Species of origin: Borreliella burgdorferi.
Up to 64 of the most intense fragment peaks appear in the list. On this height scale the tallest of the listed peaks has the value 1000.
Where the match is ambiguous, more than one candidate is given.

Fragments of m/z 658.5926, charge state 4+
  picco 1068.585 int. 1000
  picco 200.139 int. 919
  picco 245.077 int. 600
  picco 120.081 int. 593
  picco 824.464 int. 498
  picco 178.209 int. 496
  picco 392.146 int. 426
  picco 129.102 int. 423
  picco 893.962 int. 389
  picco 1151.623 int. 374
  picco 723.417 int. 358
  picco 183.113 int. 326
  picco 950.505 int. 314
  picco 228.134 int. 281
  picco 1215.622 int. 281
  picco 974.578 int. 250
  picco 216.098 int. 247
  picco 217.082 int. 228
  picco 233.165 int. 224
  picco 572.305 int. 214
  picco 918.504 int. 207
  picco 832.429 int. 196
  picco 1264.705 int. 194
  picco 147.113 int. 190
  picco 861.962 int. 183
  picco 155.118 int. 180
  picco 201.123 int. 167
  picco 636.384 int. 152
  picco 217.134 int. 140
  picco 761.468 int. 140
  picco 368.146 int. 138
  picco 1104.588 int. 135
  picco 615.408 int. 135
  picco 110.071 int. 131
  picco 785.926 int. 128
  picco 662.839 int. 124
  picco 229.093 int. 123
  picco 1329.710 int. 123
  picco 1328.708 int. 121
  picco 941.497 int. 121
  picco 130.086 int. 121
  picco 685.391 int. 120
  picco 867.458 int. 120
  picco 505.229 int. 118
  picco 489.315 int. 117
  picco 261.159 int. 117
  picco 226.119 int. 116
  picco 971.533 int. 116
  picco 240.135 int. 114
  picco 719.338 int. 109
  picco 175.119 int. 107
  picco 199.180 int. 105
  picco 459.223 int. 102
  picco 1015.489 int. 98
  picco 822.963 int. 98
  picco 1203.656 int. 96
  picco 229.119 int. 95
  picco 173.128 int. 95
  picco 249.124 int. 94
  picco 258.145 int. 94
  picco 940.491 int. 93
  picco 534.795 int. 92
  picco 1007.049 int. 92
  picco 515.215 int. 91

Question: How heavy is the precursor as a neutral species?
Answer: 2630.341 Da, obtained as 4 × (m/z − 1.00728).

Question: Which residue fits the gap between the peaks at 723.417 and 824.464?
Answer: Observed 101.047, residue mass 101.048, matched to threonine (T).

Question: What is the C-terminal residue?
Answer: Lysine, written K.

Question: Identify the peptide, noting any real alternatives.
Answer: NLDEFILSENKIM[Oxidation]PFTSFSVRK
ID confidence: 99%

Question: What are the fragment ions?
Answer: 1068.59 [y9]; 200.14 [a2]; 245.08 [internal DE]; 120.08 [imm(F)]; 824.46 [y7]; 392.15 [internal DEF]; 129.10 [y1-H2O]; 893.96 [y15^2]; 1151.62 [y10-CH4SO]; 723.42 [y6]; 183.11 [internal LS-H2O]; 950.51 [y16^2]; 228.13 [b2]; 1215.62 [y10]; 217.08 [internal SE]; 233.17 [internal FI-CO]; 918.50 [y16-CH4SO^2]; 1264.71 [y11-CH4SO]; 147.11 [y1]; 861.96 [y15-CH4SO^2]; 201.12 [internal LS]; 636.38 [y5]; 785.93 [y13^2]; 1329.71 [y11+i]; 1328.71 [y11]; 941.50 [y16-H2O^2]; 130.09 [y1-NH3]; 505.23 [internal LDEF]; 489.32 [y4]; 261.16 [internal FI]; 971.53 [y8]; 459.22 [internal SENK]; 229.12 [internal LD]; 173.13 [internal LS-CO]; 249.12 [internal FT]; 534.80 [y9^2]; 1007.05 [y17^2]

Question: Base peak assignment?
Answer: Identity of m/z 1068.585: y9 - the last 9 residues (PFTSFSVRK), charge 1+.

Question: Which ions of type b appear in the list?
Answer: b2.

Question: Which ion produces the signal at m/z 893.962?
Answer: The peak at m/z 893.962 is y15^2: the last 15 residues (SENKIMPFTSFSVRK), charge 2+.

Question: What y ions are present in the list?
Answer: y1, y4, y5, y6, y7, y8, y9, y10, y11, y13, y15, y16 and y17.